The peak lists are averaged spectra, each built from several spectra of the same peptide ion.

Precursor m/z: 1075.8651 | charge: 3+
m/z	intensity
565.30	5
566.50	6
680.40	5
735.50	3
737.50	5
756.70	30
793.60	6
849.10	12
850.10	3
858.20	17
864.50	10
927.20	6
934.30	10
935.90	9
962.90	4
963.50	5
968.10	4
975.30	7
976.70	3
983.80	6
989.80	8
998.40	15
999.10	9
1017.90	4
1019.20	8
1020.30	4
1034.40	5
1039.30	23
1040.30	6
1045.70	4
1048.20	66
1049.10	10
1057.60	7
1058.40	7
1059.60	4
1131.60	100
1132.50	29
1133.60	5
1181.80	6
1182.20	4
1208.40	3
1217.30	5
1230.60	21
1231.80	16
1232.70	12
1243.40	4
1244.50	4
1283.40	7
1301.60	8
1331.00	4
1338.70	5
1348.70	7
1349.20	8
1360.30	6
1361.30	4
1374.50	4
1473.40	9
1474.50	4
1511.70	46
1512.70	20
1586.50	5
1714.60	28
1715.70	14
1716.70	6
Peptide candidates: {"IKLPTYC(cam)NTDYDMVPLAVPAVALDSSTDR": "90%"}
PTMs: carbamidomethylation on C7 | Molecular formula: C141H225N35O47S2 | Theoretical neutral mass: 3224.5734 Da | Matched intensity: 62% | Cleavages seen: 10 of 28 | Source protein: Alpha-1-inhibitor 3 (A1i3, P14046) | Position in protein: 672-700 | Order not shown by the fragments: I1-V14, P15-L16, S25-R29
Interpreted peaks: y5 at 565.30 | y6 at 680.40 | y15²⁺ at 756.70 | b14-H2O²⁺ at 849.10 | b14²⁺ at 858.20 | y8 at 864.50 | b16²⁺ at 962.90 | y9 at 963.50 | b17²⁺ at 998.40 | y10 at 1034.40 | b18²⁺ at 1048.20 | y11 at 1131.60 | y11 isotope at 1132.50 | b21²⁺ at 1181.80 | b22²⁺ at 1217.30 | y12 at 1230.60 | y13 at 1301.60 | y15 at 1511.70 | y15 isotope at 1512.70 | b14 at 1714.60 | b14 isotope at 1715.70

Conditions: The sample was prepared from Rattus norvegicus. Peptide fragmentation: CID. MS2 resolution: low (0.5 m/z tolerance).